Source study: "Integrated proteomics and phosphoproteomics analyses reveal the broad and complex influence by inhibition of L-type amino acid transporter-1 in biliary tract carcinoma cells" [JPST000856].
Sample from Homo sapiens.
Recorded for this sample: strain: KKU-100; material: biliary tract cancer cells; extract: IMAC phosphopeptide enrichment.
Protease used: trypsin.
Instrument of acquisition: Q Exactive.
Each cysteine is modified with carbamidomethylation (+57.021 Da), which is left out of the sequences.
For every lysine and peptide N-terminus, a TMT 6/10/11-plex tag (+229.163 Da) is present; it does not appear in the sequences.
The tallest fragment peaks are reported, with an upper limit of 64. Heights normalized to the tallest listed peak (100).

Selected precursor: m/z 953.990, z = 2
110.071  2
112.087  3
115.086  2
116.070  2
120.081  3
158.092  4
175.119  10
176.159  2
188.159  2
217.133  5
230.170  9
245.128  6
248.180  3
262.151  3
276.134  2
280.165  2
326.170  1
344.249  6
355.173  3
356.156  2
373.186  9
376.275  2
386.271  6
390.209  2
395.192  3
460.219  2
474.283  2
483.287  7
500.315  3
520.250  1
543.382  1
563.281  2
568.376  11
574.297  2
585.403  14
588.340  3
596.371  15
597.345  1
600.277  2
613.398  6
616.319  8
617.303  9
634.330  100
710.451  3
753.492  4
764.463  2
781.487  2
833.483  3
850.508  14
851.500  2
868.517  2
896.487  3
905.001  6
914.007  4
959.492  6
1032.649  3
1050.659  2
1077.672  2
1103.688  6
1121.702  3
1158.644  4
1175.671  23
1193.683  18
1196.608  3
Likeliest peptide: RGGIPAS[+79.9663]PIDPFQSR, almost certain, 99%
Modifications: phosphorylation on S7
Share of listed intensity explained: 74%
Backbone bonds with an ion: 10 of 14
Source protein: E3 ubiquitin-protein ligase TRIM47 (TRIM47, Q96LD4)
Protein positions: 582-596
Residues whose order the peaks leave open: P8-D10, P11-F12
Ions assigned: 175.119 (y1), 262.151 (y2), 390.209 (y3), 634.330 (y5), 959.492 (y8), 386.271 (b1), 500.315 (b3), 613.398 (b4), 710.451 (b5), 781.487 (b6), 158.092 (y1-NH3), 373.186 (y3-NH3), 520.250 (y4-NH3), 616.319 (y5-H2O), 617.303 (y5-NH3), 1196.608 (y11-H3PO4), 483.287 (b3-NH3), 596.371 (b4-NH3), 764.463 (b6-NH3), 850.508 (b7-H3PO4), 474.283 (b8-H3PO4²⁺), 1175.671 (b10-H3PO4), 588.340 (b10-H3PO4²⁺), 585.403 (a4), 753.492 (a6), 905.001 (p-H3PO4²⁺), 217.133 (int. PF-CO), 245.128 (int. PF), 276.134 (int. FQ), 326.170 (int. PID), 460.219 (int. PFQS), 112.087 (immonium R-NH3), 120.081 (immonium F), 230.170 (whole tag)